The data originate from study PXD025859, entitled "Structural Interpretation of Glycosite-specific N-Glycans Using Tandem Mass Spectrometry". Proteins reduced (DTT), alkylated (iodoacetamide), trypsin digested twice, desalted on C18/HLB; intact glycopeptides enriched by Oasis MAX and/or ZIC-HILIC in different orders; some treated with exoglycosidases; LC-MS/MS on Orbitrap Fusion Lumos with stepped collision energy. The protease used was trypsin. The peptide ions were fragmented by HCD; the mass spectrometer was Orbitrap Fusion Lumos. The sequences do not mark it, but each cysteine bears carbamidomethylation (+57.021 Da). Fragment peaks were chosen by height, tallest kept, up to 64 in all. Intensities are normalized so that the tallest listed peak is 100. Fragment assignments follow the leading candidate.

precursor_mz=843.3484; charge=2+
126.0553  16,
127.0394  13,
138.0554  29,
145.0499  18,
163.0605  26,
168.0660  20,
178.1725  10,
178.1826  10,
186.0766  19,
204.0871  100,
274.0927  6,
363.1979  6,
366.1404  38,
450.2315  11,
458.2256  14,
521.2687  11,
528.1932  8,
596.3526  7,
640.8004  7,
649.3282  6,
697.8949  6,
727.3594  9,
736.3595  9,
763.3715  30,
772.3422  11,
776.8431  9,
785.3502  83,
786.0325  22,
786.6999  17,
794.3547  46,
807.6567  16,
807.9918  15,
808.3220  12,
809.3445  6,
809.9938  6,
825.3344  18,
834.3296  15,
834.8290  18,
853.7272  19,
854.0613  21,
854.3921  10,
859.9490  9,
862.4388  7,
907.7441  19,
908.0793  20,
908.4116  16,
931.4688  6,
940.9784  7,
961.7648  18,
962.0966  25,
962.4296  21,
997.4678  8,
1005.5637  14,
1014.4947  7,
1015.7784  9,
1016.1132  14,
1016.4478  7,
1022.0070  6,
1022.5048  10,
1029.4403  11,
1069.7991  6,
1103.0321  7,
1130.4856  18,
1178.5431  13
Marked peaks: y_3 at 363.1979, y_4 at 450.2315, y_5 at 521.2687, y_6 at 649.3282, y_7 at 763.3715, y_8 at 862.4388, y_9 at 1029.4403, y_10 at 1130.4856, y_9-98 at 931.4688, b_5-98 at 458.2256, b_8-98 at 825.3344, parent-98^2+ at 794.3547, parent-17^2+ at 834.8290
Peptide candidates:
  T[Phospho]STSVTS[Phospho]VNQASTSR (prob. 0.40)
  TSTS[Phospho]VTS[Phospho]VNQASTSR (prob. 0.35)
  TS[Phospho]TSVTS[Phospho]VNQASTSR (prob. 0.15)
  TST[Phospho]SVTS[Phospho]VNQASTSR (prob. 0.10)
These differ only in where the modification sits.
Measured neutral mass: 1684.682 Da